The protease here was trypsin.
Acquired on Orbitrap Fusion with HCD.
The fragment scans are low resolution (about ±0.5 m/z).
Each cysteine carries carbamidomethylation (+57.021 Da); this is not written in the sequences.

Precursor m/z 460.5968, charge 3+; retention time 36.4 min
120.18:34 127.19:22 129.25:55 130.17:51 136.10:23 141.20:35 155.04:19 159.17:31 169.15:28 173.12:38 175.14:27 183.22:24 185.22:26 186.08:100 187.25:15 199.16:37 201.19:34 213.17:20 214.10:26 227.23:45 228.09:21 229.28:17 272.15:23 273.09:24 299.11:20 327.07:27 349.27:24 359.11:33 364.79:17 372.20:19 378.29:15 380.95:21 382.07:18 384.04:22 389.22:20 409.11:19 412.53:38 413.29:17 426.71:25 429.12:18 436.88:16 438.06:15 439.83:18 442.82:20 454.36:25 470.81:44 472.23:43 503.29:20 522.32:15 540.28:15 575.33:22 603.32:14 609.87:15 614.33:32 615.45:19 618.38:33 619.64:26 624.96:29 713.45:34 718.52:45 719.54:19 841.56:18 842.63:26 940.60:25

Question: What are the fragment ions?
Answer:
175.14	y1 +R
614.33	y5
713.45	y6 +V
841.56	y7 +Q
940.60	y8 +V
470.81	y8(2+)
214.10	b2 +NV
603.32	b11(2+)
522.32	b5-NH3
186.08	a2

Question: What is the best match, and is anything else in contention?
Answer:
* NVLIVQVSNHTR | 99%

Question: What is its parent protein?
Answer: Dihydropteroate synthase (KEC54_10420, A0AAX3WK09), residues 303 to 314; number of other genes with the same peptide: 3.